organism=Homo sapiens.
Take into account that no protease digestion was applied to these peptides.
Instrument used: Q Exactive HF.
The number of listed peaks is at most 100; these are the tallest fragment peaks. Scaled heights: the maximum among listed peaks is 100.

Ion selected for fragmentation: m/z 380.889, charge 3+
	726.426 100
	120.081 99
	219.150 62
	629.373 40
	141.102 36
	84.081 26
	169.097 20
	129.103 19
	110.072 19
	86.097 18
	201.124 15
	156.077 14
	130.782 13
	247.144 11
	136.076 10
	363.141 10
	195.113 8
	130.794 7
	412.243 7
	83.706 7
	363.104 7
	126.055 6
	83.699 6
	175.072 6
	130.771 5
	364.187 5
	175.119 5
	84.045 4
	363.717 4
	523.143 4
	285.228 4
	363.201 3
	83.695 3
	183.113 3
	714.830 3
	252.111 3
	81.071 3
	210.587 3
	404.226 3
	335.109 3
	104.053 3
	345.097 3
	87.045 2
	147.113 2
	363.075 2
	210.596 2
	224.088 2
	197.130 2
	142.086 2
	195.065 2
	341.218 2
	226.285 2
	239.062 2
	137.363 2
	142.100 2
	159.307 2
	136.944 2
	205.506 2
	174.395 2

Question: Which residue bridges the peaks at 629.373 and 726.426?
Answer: It works out to 97.053, which fits proline (P) (residue mass 97.053).

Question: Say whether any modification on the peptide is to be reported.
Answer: No modification to report.

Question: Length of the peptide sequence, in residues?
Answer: 10 residues.

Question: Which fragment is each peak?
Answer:
- y1, 175.119
- y3, 404.226
- y5, 629.373
- y6, 726.426
- y6^2, 363.717
- y7^2, 412.243
- b2, 247.144
- a2, 219.150
- internal AP-CO, 141.102
- internal AP, 169.097
- internal PP, 195.113
- internal APPP, 363.201
- imm. Q-NH3, 84.045
- imm. K-NH3, 84.081
- imm. F, 120.081

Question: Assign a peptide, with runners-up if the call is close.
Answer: FVAPPPKTQR
Probability correct: 99%
Not ruled out: -